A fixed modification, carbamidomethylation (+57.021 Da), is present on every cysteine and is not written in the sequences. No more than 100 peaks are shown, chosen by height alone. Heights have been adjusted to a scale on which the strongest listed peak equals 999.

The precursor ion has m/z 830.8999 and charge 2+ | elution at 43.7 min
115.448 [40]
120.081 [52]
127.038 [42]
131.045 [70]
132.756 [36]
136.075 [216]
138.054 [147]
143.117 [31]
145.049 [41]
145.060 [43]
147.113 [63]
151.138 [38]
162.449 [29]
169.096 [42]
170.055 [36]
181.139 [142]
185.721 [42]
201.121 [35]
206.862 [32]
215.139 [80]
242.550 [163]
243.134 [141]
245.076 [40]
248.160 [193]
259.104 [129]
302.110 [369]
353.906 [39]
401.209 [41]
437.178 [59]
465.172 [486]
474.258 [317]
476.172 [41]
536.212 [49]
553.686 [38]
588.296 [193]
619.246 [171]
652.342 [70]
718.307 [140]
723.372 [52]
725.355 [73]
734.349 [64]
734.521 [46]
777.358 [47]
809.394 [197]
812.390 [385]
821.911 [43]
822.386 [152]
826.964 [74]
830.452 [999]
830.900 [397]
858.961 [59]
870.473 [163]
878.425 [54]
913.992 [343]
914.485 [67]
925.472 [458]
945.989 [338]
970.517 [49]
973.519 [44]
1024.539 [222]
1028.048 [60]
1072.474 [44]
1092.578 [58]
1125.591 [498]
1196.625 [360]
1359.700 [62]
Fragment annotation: 131.05 -> b1, 136.08 -> immonium Y, 147.11 -> y1, 170.06 -> b2-H2O, 248.16 -> y2, 302.11 -> b3, 437.18 -> a4, 465.17 -> b4, 474.26 -> y4, 536.21 -> b5, 588.30 -> y5, 619.25 -> b6-H2O, 718.31 -> b7-H2O, 725.36 -> y6, 812.39 -> y7, 822.39 -> prec-NH3 2+, 830.90 -> prec 2+, 925.47 -> y8, 1024.54 -> y9, 1125.59 -> y10, 1196.63 -> y11, 1359.70 -> y12
Best match: (+43.01)-SGNYATVISHNPETK - very strong, 99%
Monoisotopic mass: 1659.7853 Da
Error: -0.0 ppm
Organism: Homo sapiens
Precursor neutral mass: 1659.785 Da

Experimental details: This one is from Homo sapiens. Sample conditions: strain: HCA2-hTert; material: primary fibroblasts; genotype: wild type; treatment: heavy SILAC labeling (13C6 Arg, 13C6 Lys); time: 4 days of labeling; medium: SILAC MEM with 15% dialyzed FBS; setting: confluent quiescent culture; fraction: 4. Ion dissociation was performed by HCD.